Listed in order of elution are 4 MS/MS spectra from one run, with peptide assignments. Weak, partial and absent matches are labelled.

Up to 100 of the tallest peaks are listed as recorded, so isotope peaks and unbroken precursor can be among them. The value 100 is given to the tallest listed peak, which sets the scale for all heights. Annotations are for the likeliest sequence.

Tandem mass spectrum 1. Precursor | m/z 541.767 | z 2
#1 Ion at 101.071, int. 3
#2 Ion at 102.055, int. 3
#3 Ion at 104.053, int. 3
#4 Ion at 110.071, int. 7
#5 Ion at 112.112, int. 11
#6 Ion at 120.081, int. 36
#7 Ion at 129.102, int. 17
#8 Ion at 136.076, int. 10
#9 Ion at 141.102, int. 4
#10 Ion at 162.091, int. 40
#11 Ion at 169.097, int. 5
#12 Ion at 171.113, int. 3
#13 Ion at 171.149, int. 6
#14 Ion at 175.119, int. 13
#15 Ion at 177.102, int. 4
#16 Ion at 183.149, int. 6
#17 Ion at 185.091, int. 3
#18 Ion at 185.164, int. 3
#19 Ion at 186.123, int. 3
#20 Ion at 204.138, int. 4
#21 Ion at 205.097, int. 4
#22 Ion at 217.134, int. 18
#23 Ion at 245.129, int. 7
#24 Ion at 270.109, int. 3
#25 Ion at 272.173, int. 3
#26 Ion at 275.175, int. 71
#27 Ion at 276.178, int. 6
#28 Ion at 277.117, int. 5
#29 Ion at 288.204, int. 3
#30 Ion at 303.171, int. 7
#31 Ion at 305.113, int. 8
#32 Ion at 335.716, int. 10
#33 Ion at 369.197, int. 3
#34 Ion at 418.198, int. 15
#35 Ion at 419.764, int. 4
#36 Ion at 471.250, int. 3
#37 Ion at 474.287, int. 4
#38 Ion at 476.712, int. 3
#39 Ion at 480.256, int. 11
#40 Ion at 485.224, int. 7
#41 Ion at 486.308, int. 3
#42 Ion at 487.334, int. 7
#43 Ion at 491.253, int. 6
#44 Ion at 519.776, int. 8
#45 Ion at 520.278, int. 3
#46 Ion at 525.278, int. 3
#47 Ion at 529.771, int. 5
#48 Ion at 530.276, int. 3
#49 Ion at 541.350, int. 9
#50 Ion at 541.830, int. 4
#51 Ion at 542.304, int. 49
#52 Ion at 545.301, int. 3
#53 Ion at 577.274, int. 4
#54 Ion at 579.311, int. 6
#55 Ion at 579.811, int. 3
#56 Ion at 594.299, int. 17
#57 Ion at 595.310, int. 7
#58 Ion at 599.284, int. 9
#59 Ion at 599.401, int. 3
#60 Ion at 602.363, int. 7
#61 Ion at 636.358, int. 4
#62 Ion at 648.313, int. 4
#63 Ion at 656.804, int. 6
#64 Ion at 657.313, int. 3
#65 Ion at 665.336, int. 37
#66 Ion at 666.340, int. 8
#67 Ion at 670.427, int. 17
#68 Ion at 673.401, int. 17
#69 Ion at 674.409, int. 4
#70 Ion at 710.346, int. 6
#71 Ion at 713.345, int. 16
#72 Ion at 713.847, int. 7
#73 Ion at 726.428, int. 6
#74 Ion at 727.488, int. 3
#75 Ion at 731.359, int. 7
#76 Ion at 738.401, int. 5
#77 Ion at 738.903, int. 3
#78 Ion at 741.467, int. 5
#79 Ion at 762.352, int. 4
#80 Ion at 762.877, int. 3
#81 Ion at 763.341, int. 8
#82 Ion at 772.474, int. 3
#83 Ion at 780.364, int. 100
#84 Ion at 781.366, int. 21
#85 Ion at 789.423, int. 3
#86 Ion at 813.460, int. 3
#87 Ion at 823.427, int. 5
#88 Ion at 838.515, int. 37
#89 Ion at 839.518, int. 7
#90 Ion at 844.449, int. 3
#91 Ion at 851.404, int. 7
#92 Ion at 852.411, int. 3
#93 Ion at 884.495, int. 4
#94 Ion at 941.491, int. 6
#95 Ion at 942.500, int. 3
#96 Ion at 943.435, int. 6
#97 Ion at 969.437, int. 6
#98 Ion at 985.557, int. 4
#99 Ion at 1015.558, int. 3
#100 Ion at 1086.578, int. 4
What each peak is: y1 at 175.119, y4 at 480.256, y5 at 594.299, y6 at 665.336, y7 at 780.364, y8 at 943.435, b2 at 303.171, b3 at 418.198, y5-NH3 at 577.274, y6-NH3 at 648.313, y7-H2O at 762.352, y7-NH3 at 763.341, a1 at 112.112, a2 at 275.175, int GF-CO at 177.102, int GF at 205.097, imm(F) at 120.081, imm(Y) at 136.076, a2+i at 276.178, y6+i at 666.340, y7+i at 781.366
Call: (+26.02)-LYDANGFTR
Confidence: fair, 70%

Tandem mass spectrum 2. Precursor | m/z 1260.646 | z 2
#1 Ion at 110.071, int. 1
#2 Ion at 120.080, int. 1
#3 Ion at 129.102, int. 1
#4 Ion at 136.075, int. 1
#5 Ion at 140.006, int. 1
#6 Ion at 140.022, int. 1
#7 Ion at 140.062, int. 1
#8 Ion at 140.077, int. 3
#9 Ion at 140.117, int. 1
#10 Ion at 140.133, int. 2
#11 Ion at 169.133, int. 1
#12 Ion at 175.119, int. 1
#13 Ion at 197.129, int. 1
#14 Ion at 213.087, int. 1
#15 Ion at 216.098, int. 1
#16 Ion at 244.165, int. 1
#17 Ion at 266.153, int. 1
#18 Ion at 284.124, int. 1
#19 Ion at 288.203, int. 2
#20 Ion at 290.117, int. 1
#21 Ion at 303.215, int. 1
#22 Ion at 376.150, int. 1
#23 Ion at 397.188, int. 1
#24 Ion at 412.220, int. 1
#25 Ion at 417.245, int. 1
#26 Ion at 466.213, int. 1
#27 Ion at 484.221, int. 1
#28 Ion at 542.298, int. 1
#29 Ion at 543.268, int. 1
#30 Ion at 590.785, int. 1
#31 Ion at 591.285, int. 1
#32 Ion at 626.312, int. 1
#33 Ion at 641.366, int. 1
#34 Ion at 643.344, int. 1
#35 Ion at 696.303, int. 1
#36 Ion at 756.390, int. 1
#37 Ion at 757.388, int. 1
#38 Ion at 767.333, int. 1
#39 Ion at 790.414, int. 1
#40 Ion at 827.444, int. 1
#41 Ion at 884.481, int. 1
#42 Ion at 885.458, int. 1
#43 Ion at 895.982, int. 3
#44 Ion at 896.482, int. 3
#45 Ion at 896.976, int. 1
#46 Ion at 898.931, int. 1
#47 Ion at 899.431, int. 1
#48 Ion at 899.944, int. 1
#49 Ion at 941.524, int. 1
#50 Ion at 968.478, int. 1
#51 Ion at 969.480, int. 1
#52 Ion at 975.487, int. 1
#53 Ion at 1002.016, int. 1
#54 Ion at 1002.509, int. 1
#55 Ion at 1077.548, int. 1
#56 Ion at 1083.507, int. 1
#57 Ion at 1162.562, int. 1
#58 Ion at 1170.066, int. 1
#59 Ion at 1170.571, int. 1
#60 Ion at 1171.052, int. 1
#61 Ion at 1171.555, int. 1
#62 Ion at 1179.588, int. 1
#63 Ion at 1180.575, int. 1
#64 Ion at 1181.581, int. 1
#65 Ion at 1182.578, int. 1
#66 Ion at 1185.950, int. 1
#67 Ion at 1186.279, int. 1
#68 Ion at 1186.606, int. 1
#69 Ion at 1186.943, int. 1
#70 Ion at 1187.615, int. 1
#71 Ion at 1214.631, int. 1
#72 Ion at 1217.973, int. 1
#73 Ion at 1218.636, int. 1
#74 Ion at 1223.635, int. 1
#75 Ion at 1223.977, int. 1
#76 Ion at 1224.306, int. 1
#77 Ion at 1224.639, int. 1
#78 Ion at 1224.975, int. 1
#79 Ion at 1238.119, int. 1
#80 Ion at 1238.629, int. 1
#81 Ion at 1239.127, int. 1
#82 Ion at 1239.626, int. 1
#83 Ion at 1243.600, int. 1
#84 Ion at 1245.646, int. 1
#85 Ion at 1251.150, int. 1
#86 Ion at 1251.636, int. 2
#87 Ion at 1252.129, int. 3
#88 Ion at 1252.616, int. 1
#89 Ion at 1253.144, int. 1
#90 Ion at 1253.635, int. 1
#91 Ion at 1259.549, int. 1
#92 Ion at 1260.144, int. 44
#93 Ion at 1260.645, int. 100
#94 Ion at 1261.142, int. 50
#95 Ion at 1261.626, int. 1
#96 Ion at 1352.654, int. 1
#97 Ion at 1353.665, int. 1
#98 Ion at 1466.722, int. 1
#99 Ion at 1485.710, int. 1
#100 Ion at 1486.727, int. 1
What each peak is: y1 at 175.119, y2 at 288.203, y3 at 417.245, y5 at 643.344, y6 at 790.414, y8 at 975.487, y15(2+) at 895.982, y17(2+) at 1002.016, b3 at 290.117, y5-NH3 at 626.312, y10-NH3 at 1218.636, prec-H2O(2+) at 1251.150, prec-NH3(2+) at 1251.636, prec(2+) at 1260.144, imm(F) at 120.080, y15(2+)+i at 896.482, y15(2+)+2i at 896.976, y17(2+)+i at 1002.509, prec-NH3(2+)+i at 1252.129, prec(2+)+i at 1260.645, prec(2+)+2i at 1261.142
Call: SMALNPDRATLNFLNAFPEEIR as its M+1 isotope
Confidence: firm, 99%
Theoretical neutral mass: 2518.2638 Da
Intensity explained: 81%
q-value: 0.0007
Protein: Non-specific serine/threonine protein kinase (Amuc_1769, B2UMN1)
Residues the ladder does not order: S1-A3, L4-N5, P6-D7, R8-L14, N15-A16, P18-E19

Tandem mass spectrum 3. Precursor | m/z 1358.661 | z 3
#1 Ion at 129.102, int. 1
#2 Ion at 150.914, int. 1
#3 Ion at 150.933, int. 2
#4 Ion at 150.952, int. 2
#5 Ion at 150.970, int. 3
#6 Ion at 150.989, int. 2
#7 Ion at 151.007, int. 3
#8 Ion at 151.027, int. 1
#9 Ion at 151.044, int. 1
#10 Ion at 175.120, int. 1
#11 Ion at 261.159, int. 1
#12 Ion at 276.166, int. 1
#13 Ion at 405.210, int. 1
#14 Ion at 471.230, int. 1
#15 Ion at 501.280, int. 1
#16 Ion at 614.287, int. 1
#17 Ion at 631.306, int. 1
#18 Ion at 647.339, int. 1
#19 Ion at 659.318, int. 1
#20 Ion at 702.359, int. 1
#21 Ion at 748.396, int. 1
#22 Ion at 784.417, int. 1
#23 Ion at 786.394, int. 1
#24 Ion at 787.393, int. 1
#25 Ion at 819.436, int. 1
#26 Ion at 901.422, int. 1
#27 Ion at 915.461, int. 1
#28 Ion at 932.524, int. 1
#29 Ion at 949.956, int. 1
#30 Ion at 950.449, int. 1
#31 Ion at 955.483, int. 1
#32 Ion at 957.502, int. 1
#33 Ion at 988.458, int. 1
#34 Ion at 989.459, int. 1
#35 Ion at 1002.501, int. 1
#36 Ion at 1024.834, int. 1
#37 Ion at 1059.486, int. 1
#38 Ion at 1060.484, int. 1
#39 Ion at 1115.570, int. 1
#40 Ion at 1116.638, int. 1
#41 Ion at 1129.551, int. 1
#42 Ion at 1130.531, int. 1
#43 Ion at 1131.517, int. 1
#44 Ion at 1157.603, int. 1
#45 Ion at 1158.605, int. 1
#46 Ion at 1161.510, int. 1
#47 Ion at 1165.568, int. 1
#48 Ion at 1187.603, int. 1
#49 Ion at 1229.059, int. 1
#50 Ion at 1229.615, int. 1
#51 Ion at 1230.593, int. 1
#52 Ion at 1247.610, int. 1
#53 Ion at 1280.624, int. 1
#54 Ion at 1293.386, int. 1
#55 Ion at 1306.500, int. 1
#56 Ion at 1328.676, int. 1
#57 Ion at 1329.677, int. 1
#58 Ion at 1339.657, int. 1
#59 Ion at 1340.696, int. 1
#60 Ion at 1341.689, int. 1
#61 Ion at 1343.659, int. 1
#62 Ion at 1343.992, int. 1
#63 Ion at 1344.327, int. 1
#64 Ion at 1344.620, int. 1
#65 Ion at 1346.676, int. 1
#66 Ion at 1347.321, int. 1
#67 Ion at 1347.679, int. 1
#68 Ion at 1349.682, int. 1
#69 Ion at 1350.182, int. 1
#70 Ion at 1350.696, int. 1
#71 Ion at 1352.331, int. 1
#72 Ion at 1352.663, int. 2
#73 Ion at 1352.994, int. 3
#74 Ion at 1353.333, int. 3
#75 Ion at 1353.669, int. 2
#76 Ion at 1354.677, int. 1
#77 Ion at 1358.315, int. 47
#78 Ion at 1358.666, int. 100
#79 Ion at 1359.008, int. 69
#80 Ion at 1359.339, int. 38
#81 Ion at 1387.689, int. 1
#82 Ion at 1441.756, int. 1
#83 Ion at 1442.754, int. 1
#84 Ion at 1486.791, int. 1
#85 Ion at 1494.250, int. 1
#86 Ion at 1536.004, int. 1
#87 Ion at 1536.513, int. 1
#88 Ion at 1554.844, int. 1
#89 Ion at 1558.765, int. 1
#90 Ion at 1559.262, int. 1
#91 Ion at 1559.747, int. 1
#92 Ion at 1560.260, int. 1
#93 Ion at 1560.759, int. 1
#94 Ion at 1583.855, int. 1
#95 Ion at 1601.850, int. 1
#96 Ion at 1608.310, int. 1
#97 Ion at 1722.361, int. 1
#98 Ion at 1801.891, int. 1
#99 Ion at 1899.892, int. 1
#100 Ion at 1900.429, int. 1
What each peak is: y1 at 175.120, y2 at 276.166, y3 at 405.210, y5 at 631.306, y8 at 957.502, y10 at 1187.603, y31(2+) at 1801.891, b4 at 471.230, b8 at 955.483, b11(2+) at 702.359, b15(2+) at 949.956, b18(2+) at 1129.551, b26(2+) at 1494.250, b27(2+) at 1558.765, b28(2+) at 1608.310, y5-NH3 at 614.287, prec-H2O(3+) at 1352.331, prec-NH3(3+) at 1352.663, prec-NH3(3+)+i at 1352.994, prec-NH3(3+)+2i at 1353.333, prec-NH3(3+)+3i at 1353.669, b27(2+)+i at 1559.262
Call: RQGELLEEYREAFYNPYVAAGMGQITEVINPEETR as its M+1 isotope
Confidence: speculative, 20%
Not ruled out: RQGELLEEYREAFYNPYVAAGMGQ(+0.98)ITEVINPEETR - speculative, 15%

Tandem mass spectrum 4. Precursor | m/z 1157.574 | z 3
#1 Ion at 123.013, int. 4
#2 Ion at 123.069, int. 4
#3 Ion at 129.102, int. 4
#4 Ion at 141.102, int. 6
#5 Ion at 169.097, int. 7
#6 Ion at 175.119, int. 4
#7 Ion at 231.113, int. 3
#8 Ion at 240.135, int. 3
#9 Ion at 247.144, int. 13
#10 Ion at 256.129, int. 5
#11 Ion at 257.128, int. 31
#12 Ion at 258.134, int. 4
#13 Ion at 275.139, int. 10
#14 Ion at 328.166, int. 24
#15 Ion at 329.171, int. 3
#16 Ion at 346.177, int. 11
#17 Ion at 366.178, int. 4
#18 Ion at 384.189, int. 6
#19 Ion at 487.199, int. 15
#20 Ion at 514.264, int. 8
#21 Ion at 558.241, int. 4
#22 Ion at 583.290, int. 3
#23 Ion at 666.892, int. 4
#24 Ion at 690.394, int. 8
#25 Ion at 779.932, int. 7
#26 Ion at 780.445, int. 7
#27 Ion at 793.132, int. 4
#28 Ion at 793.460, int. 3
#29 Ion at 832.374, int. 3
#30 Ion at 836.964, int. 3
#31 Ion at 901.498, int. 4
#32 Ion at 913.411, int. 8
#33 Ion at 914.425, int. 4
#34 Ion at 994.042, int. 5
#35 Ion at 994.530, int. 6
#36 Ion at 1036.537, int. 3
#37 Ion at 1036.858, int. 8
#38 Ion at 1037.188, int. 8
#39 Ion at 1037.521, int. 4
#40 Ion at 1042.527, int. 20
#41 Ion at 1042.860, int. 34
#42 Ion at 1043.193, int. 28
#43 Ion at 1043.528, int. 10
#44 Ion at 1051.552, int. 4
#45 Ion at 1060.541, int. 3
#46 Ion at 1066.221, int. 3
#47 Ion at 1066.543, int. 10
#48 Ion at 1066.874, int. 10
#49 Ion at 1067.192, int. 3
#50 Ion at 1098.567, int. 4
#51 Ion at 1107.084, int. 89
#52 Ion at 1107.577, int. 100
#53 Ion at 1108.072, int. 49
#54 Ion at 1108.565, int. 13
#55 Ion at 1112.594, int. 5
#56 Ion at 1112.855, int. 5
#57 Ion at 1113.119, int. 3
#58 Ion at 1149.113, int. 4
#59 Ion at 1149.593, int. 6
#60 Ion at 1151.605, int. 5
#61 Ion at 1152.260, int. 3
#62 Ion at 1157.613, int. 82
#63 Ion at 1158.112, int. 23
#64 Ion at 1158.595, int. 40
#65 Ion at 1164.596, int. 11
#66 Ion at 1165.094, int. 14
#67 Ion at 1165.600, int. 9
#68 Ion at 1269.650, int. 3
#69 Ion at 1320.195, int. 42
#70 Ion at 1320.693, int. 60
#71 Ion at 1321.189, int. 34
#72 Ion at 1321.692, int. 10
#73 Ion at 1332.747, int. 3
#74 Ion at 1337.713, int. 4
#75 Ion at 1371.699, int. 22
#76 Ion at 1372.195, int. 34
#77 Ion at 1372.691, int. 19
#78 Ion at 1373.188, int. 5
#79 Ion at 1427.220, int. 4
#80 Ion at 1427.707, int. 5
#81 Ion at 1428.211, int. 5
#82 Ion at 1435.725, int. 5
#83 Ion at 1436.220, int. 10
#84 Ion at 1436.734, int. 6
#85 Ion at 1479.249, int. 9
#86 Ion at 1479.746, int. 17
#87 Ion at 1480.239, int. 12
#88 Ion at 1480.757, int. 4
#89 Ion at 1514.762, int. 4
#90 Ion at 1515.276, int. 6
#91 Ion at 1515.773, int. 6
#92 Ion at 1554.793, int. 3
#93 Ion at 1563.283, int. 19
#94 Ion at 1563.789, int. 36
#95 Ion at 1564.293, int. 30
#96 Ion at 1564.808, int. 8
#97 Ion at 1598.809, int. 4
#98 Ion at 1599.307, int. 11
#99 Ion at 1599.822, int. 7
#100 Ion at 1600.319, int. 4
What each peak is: y1 at 175.119, y13(2+) at 666.892, y15(2+) at 779.932, y16(2+) at 836.964, y18(2+) at 994.042, y20(2+) at 1107.084, y21(2+) at 1164.596, y24(2+) at 1320.195, y25(2+) at 1371.699, y26(2+) at 1435.725, y27(2+) at 1479.249, y28(2+) at 1514.762, y29(2+) at 1563.283, y29(3+) at 1042.527, y30(2+) at 1598.809, b2 at 275.139, b3 at 346.177, b5 at 514.264, b8 at 832.374, y20-NH3(2+) at 1098.567, y26-NH3(2+) at 1427.220, y29-NH3(2+) at 1554.793, b2-H2O at 257.128, b3-H2O at 328.166, b6-H2O at 583.290, a2 at 247.144, int AP-CO at 141.102, int AP at 169.097, int APA at 240.135, int PAS at 256.129, int PASQ at 384.189, int PASQC at 487.199, b2-H2O+i at 258.134, b3-H2O+i at 329.171, y29(3+)+i at 1042.860, y29(3+)+2i at 1043.193, y29(3+)+3i at 1043.528, y20(2+)+i at 1107.577, y20(2+)+2i at 1108.072, y20(2+)+3i at 1108.565, y21(2+)+i at 1165.094, y21(2+)+2i at 1165.600, y24(2+)+i at 1320.693, y24(2+)+2i at 1321.189, y24(2+)+3i at 1321.692, y25(2+)+i at 1372.195, y25(2+)+2i at 1372.691, y25(2+)+3i at 1373.188, y26(2+)+i at 1436.220, y26(2+)+2i at 1436.734, y27(2+)+i at 1479.746, y27(2+)+2i at 1480.239, y28(2+)+i at 1515.276, y28(2+)+2i at 1515.773, y29(2+)+i at 1563.789, y29(2+)+2i at 1564.293, y29(2+)+3i at 1564.808, y30(2+)+i at 1599.307
Call: (+26.02)-FTAPASQCPTIDPEWQNPEGVSLSAILFGGRR
Confidence: good, 85%
Theoretical neutral mass: 3469.7089 Da
Intensity explained: 74%
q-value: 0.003
Protein: Phosphoenolpyruvate carboxykinase [GTP] (pckG, B2URF0)
Residues the ladder does not order: F1-T2, P9-I11, P13-E14, W15-Q16, P18-E19, G20-R31

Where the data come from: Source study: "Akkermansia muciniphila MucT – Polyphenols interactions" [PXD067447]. Sample: Akkermansia muciniphila ATCC BAA-835. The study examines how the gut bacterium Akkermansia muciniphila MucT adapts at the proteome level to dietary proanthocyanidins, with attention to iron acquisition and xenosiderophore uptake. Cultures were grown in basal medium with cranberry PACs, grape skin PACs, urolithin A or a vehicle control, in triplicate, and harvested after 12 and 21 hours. The sample: strain: MucT (ATCC BAA-835); material: cells; medium: basal medium; treatment: vehicle control; time: 21 h. Proteins were subjected to digestion with trypsin. The measurements used Orbitrap Exploris 480 as the mass spectrometer and HCD for fragmentation.